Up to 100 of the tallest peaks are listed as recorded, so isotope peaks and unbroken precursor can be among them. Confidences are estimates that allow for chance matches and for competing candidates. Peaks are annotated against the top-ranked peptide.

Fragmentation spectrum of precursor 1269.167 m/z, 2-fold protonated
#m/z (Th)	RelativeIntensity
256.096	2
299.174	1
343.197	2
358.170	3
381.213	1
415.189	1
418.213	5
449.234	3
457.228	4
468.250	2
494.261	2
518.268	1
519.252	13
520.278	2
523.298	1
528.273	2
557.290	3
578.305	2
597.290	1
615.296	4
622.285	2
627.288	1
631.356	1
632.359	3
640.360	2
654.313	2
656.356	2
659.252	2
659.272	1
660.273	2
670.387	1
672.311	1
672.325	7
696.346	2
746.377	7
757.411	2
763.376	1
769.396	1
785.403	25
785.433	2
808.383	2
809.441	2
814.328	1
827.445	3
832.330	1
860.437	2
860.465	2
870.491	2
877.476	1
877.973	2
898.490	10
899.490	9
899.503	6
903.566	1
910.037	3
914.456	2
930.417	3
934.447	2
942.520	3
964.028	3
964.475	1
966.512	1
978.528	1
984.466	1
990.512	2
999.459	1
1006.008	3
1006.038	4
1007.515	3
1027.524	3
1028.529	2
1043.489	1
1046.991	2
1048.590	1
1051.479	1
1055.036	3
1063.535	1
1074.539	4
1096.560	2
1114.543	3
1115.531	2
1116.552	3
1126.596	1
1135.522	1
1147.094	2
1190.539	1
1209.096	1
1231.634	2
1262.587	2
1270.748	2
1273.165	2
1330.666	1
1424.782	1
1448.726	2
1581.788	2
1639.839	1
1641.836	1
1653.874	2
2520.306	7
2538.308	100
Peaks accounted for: y(5) = 518.268, y(6) = 631.356, y(15) = 1639.839, b(4) = 457.228, b(5) = 528.273, b(6) = 615.296, b(7) = 672.325, b(8) = 785.403, b(9) = 898.490, y(14)-NH3++ = 763.376, b(6)-H2O = 597.290, b(7)-H2O = 654.313, b(14)-NH3 = 1448.726, a(8) = 757.411, a(9) = 870.491, b(9) M+1 = 899.490
Top hit: DLLDASGILPNEQVDVLNITNGAR [90%]
Mods: none
Formula: C108H181N31O39
Explained intensity: 20%
Backbone bonds with an ion: 8 of 23
Taxon: Caulobacter vibrioides
Precursor neutral mass: 2536.319 Da
Residues whose order the peaks leave open: D1-D4, P10-N18, T20-R24

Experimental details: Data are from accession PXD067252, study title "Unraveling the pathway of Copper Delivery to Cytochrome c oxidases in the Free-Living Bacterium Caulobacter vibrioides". Derived from Caulobacter vibrioides NA1000. Experimental condition: strain: NA1000; material: whole cells. The digestion used trypsin. Mass spectrometer used: timsTOF Pro.